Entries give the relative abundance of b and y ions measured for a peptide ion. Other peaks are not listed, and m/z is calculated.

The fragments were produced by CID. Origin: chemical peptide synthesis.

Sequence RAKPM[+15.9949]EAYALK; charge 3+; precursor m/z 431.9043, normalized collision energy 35
147.11(7.6%) = y1
166.12(0.1%) = y3 2+
178.62(0.1%) = b3 2+
227.15(1.1%) = b4 2+
228.15(1.7%) = b2
260.20(3.1%) = y2
283.17(6.5%) = y5 2+
300.67(0.6%) = b5 2+
331.23(1.3%) = y3
356.24(6.6%) = b3
365.19(100.0%) = b6 2+
400.71(5.3%) = b7 2+
453.29(0.7%) = b4
469.74(3.6%) = y8 2+
494.30(3.4%) = y4
517.76(17.4%) = b9 2+
533.78(1.9%) = y9 2+
565.33(7.5%) = y5
569.30(0.8%) = y10 2+
574.30(10.5%) = b10 2+
600.33(2.2%) = b5
694.38(3.1%) = y6
729.37(1.6%) = b6
800.41(1.8%) = b7
841.41(0.4%) = y7
938.47(0.7%) = y8
963.47(0.3%) = b8
1034.51(1.1%) = b9
1066.56(0.1%) = y9
1137.60(0.1%) = y10

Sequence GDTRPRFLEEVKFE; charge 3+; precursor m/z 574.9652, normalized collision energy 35
173.06(0.3%) = b2
212.12(0.6%) = y3 2+
264.13(0.2%) = b5 2+
274.10(0.3%) = b3
295.13(34.6%) = y2
326.17(0.6%) = y5 2+
342.18(2.8%) = b6 2+
415.72(1.5%) = b7 2+
423.22(5.7%) = y3
430.20(2.9%) = b4
447.23(2.3%) = y7 2+
472.26(2.7%) = b8 2+
522.29(9.4%) = y4
536.78(6.4%) = b9 2+
598.82(2.3%) = y9 2+
601.30(22.9%) = b10 2+
647.35(8.4%) = y10 2+
650.84(43.3%) = b11 2+
651.33(43.3%) = y5
683.36(1.8%) = b6
714.88(100.0%) = b12 2+
725.40(1.0%) = y11 2+
780.38(4.8%) = y6
788.42(23.1%) = b13 2+
830.43(0.6%) = b7
833.43(1.1%) = y13 2+
893.46(1.2%) = y7
943.51(0.3%) = b8
1040.53(1.1%) = y8
1072.55(0.2%) = b9
1201.60(0.1%) = b10
1300.66(0.1%) = b11

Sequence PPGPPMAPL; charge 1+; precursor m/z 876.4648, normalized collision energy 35
252.13(0.8%) = b3
300.19(3.0%) = y3
349.19(2.1%) = b4
431.23(0.1%) = y4
446.24(1.0%) = b5
528.29(3.8%) = y5
577.28(19.0%) = b6
625.34(50.7%) = y6
648.32(100.0%) = b7
682.36(16.5%) = y7
745.37(7.0%) = b8
779.41(24.2%) = y8

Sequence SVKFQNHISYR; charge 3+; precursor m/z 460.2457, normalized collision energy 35
158.10(0.3%) = b3 2+
169.59(0.1%) = y2 2+
175.12(1.8%) = y1
187.11(8.1%) = b2
213.11(0.8%) = y3 2+
269.65(1.0%) = y4 2+
315.20(0.9%) = b3
338.18(10.3%) = y2
352.69(0.4%) = b6 2+
395.20(3.4%) = y6 2+
421.22(32.4%) = b7 2+
425.21(47.9%) = y3
477.76(13.3%) = b8 2+
521.28(1.1%) = b9 2+
532.77(78.8%) = y8 2+
538.30(29.9%) = y4
590.33(1.8%) = b5
596.81(100.0%) = y9 2+
602.81(1.4%) = b10 2+
646.35(2.1%) = y10 2+
675.36(3.0%) = y5
704.37(3.5%) = b6
789.40(2.1%) = y6
841.43(4.4%) = b7
917.46(1.1%) = y7
954.52(0.1%) = b8
1064.53(0.7%) = y8

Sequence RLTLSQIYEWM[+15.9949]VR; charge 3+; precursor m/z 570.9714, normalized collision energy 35
175.12(8.5%) = y1
186.12(1.0%) = b3 2+
211.12(1.0%) = y3 2+
242.67(0.8%) = b4 2+
270.19(1.1%) = b2
274.19(23.5%) = y2
286.18(1.4%) = b5 2+
304.15(6.6%) = y4 2+
350.21(5.6%) = b6 2+
368.68(7.0%) = y5 2+
371.24(5.2%) = b3
406.75(43.8%) = b7 2+
421.22(26.1%) = y3
450.21(90.9%) = y6 2+
484.32(10.5%) = b4
488.28(69.1%) = b8 2+
506.75(20.9%) = y7 2+
552.81(69.7%) = b9 2+
607.30(100.0%) = y4
614.29(2.4%) = y9 2+
645.85(27.1%) = b10 2+
670.84(0.7%) = y10 2+
699.41(75.8%) = b6
719.36(41.2%) = b11 2+
721.36(0.8%) = y11 2+
736.34(83.4%) = y5
768.90(66.6%) = b12 2+
777.90(0.3%) = y12 2+
812.50(81.1%) = b7
899.41(82.6%) = y6
975.56(9.3%) = b8
1012.49(8.1%) = y7
1104.60(6.8%) = b9
1140.55(0.1%) = y8
1290.68(0.1%) = b10

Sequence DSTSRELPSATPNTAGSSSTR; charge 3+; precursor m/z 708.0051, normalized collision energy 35
203.07(0.4%) = b2
269.14(0.4%) = y5 2+
274.13(0.5%) = b5 2+
276.17(1.7%) = y2
304.11(0.7%) = b3
333.16(0.6%) = y7 2+
363.20(2.4%) = y3
383.69(0.7%) = y8 2+
391.15(0.6%) = b4
395.19(0.9%) = b7 2+
450.23(8.3%) = y4
487.23(2.5%) = b9 2+
489.24(100.0%) = y10 2+
522.75(19.3%) = b10 2+
537.26(7.0%) = y5
539.76(21.8%) = y11 2+
547.25(2.3%) = b5
573.28(48.3%) = b11 2+
575.28(4.4%) = y12 2+
594.28(48.7%) = y6
618.79(2.3%) = y13 2+
621.80(4.3%) = b12 2+
665.32(18.1%) = y7
667.32(56.5%) = y14 2+
676.29(10.4%) = b6
678.82(6.8%) = b13 2+
723.86(1.7%) = y15 2+
729.35(11.3%) = b14 2+
766.37(11.7%) = y8
788.38(1.1%) = y16 2+
789.37(50.9%) = b7
793.38(6.8%) = b16 2+
836.89(8.5%) = b17 2+
866.43(1.0%) = y17 2+
880.41(12.2%) = b18 2+
880.41(12.2%) = y9
886.43(2.1%) = b8
909.95(1.6%) = y18 2+
923.92(1.3%) = b19 2+
960.47(13.3%) = y19 2+
973.46(6.9%) = b9
974.45(5.3%) = b20 2+
977.46(58.0%) = y10
1044.50(12.6%) = b10
1078.51(8.6%) = y11
1145.54(51.9%) = b11
1149.55(1.3%) = y12
1236.58(1.1%) = y13
1242.60(0.4%) = b12
1333.63(0.6%) = y14
1356.64(0.5%) = b13

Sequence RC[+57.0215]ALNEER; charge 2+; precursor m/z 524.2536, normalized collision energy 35
175.12(23.0%) = y1
251.13(3.3%) = b4 2+
274.13(0.5%) = y4 2+
304.16(83.8%) = y2
317.14(0.7%) = b2
366.19(1.1%) = y6 2+
372.68(0.7%) = b6 2+
388.18(4.1%) = b3
433.20(3.7%) = y3
446.20(16.9%) = y7 2+
501.26(12.9%) = b4
547.25(1.5%) = y4
615.30(15.2%) = b5
660.33(4.1%) = y5
731.37(6.5%) = y6
744.35(100.0%) = b6
873.39(31.4%) = b7
891.40(15.1%) = y7

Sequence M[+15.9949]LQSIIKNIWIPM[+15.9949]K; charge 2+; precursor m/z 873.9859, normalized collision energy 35
261.13(0.8%) = b2
294.15(2.5%) = y2
389.19(4.3%) = b3
391.20(67.3%) = y3
459.25(0.6%) = y7 2+
476.22(2.0%) = b4
504.29(9.7%) = y4
523.30(0.3%) = y8 2+
529.31(1.2%) = b9 2+
589.30(3.9%) = b5
622.35(2.0%) = b10 2+
636.38(0.4%) = y10 2+
679.90(1.1%) = y11 2+
690.36(7.1%) = y5
702.39(9.7%) = b6
727.42(0.7%) = b12 2+
743.93(4.1%) = y12 2+
800.47(6.6%) = y13 2+
800.93(6.6%) = b13 2+
803.45(3.8%) = y6
830.48(2.9%) = b7
917.49(8.4%) = y7
944.52(3.2%) = b8
1045.59(8.7%) = y8
1057.61(10.6%) = b9
1158.67(17.7%) = y9
1243.69(11.9%) = b10
1271.75(3.1%) = y10
1356.77(100.0%) = b11
1358.79(8.1%) = y11
1453.82(0.7%) = b12
1486.85(1.8%) = y12
1599.93(0.4%) = y13
1600.86(1.1%) = b13

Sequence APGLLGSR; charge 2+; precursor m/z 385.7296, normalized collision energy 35
169.10(7.6%) = b2
175.12(0.8%) = y1
216.63(0.6%) = y4 2+
226.12(2.9%) = b3
262.15(1.3%) = y2
273.17(0.2%) = y5 2+
301.68(1.6%) = y6 2+
319.17(26.1%) = y3
339.20(16.6%) = b4
350.21(100.0%) = y7 2+
432.26(39.9%) = y4
452.29(14.5%) = b5
509.31(1.0%) = b6
545.34(3.7%) = y5
596.34(0.2%) = b7
602.36(36.0%) = y6
699.41(2.0%) = y7

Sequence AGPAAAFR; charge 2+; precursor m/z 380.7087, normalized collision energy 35
129.07(0.6%) = b2
175.12(0.8%) = y1
226.12(1.6%) = b3
232.63(0.1%) = y4 2+
268.15(0.1%) = y5 2+
297.16(5.3%) = b4
316.68(100.0%) = y6 2+
322.19(3.3%) = y2
345.19(5.2%) = y7 2+
368.19(9.3%) = b5
393.22(12.4%) = y3
439.23(2.7%) = b6
464.26(11.5%) = y4
535.30(3.0%) = y5
586.30(0.9%) = b7
632.35(2.3%) = y6
689.37(0.3%) = y7

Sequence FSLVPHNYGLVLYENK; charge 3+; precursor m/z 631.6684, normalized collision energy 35
235.11(11.5%) = b2
261.16(4.1%) = y2
277.13(0.4%) = y4 2+
333.68(4.6%) = y5 2+
341.19(1.2%) = b6 2+
348.19(8.9%) = b3
383.21(10.3%) = y6 2+
390.20(6.7%) = y3
398.21(0.9%) = b7 2+
447.26(13.0%) = b4
468.26(1.7%) = y8 2+
479.74(2.6%) = b8 2+
508.25(2.5%) = b9 2+
544.31(2.1%) = b5
553.26(43.7%) = y4
564.80(20.8%) = b10 2+
614.33(61.6%) = b11 2+
666.35(49.9%) = y5
670.87(22.3%) = b12 2+
675.35(5.3%) = y11 2+
681.37(2.8%) = b6
723.87(100.0%) = y12 2+
765.41(26.9%) = y6
773.41(32.8%) = y13 2+
795.41(3.7%) = b7
816.92(12.4%) = b14 2+
829.95(95.7%) = y14 2+
873.46(22.7%) = y15 2+
873.95(22.7%) = b15 2+
878.50(10.7%) = y7
935.52(6.0%) = y8
958.48(1.0%) = b8
1015.50(3.9%) = b9
1098.58(1.8%) = y9
1128.58(8.8%) = b10
1212.63(1.0%) = y10
1227.65(3.4%) = b11
1340.74(0.3%) = b12
1446.74(0.1%) = y12
1503.80(0.2%) = b13